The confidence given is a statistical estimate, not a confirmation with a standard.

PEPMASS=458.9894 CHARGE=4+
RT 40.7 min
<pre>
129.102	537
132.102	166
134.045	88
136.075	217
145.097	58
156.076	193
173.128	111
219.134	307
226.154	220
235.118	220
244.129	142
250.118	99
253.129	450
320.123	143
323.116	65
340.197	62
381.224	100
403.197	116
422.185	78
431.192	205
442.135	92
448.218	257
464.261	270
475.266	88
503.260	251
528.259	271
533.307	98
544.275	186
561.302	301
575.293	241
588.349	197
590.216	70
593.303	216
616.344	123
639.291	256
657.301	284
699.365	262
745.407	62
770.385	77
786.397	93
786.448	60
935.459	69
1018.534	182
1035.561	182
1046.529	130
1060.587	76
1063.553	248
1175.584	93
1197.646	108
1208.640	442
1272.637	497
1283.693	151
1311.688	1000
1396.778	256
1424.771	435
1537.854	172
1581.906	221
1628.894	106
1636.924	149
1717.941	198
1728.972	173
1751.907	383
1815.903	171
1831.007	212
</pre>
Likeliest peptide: KDGFIPKNYIEM[Oxidation]KPH
Certainty: 0.99
Modifications: oxidation on M12; Molecular formula: C84H129N21O23S; Monoisotopic mass: 1831.9291 Da; Precursor mass error: -0.3 ppm; Bond coverage: 11 of 14; Protein: Growth factor receptor-bound protein 2 (GRB2, P62993); Species: Homo sapiens; Measured neutral mass: 1831.928 Da
Peak identities: {"136.08": "imm. Y", "156.08": "y1", "235.12": "y2-H2O", "244.13": "b2", "253.13": "y2", "320.12": "internal DGF", "340.20": "internal PKN", "381.22": "y3", "431.19": "b4-NH3", "448.22": "b4", "464.26": "y4-CH4SO", "503.26": "internal PKNY", "528.26": "y4", "533.31": "a5", "544.28": "b5-NH3", "561.30": "b5", "593.30": "y5-CH4SO", "616.34": "internal PKNYI", "639.29": "y5-H2O", "657.30": "y5", "770.39": "y6", "786.40": "y13-H2O²⁺", "786.45": "b7", "1035.56": "a9", "1046.53": "b9-NH3", "1063.55": "b9", "1175.58": "y9", "1208.64": "y10-CH4SO", "1272.64": "y10"}

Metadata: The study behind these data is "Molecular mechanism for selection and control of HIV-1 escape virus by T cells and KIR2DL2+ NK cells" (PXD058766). Organisms in this study: Homo sapiens and Human immunodeficiency virus 1. Recorded for this sample: strain: CD4.221-C*12:02; material: B lymphoblastoid cells; treatment: HIV-1 NL4-3 infection; genotype: virus wild type; time: 3 days post infection; extract: HLA class I peptides (W6/32 immunoprecipitation); fraction: odd fraction pool. Digestion: none; peptides measured without protease treatment. The instrument was Q Exactive HF.